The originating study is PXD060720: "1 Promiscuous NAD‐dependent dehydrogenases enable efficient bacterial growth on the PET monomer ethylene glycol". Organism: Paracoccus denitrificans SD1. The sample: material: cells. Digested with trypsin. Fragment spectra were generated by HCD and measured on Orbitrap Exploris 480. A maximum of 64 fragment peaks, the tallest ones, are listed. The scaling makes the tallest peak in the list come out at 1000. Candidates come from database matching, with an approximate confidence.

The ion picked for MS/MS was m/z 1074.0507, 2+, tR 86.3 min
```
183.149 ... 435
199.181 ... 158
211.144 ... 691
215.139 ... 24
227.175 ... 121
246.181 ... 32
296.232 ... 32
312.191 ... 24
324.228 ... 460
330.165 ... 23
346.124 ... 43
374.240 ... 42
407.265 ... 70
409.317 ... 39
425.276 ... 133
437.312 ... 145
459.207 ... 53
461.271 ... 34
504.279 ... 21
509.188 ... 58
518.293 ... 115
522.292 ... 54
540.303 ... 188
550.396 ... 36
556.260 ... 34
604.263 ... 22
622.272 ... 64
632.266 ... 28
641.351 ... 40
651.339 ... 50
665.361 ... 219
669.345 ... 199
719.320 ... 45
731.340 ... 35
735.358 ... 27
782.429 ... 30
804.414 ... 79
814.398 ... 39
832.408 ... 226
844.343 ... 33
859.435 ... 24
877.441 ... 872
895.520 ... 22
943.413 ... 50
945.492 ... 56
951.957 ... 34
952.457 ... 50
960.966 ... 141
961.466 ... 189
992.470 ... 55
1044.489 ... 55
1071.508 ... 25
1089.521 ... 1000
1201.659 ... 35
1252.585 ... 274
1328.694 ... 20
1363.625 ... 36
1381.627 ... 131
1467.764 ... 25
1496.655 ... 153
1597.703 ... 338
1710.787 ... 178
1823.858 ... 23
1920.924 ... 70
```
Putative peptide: LIPIITDEYPDPDFGSGAVK - confident, 99%
Modified residues: none
Molecular formula: C99H151N21O32
Calculated mass: 2146.0834 Da
Precursor mass error: +1.6 ppm
Explained intensity: 86%
Backbone bonds with an ion: 15 of 19
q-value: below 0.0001
Taxon: Paracoccus denitrificans
Order taken from the database: P12-D13, G17-A18, V19-K20
Identified fragments: 183.149 internal IP-CO | 199.181 a2 | 211.144 internal IP | 215.139 internal IT | 227.175 b2 | 246.181 y2 | 296.232 a3 | 324.228 b3 | 330.165 internal ITD | 346.124 internal TDE | 374.240 y4 | 409.317 a4 | 425.276 internal PIIT | 437.312 b4 | 459.207 internal ITDE | 461.271 y5 | 509.188 internal TDEY | 518.293 y6 | 540.303 internal PIITD | 550.396 b5 | 665.361 y7 | 669.345 internal PIITDE | 859.435 y9-H2O | 877.441 y9 | 895.520 b8 | 951.957 y18-H2O^2 | 952.457 y18-NH3^2 | 960.966 y18^2 | 961.466 y18^2 M+1 | 992.470 y10 | 1071.508 y11-H2O | 1089.521 y11 | 1252.585 y12 | 1363.625 y13-H2O | 1381.627 y13 | 1496.655 y14 | 1597.703 y15 | 1710.787 y16 | 1823.858 y17 | 1920.924 y18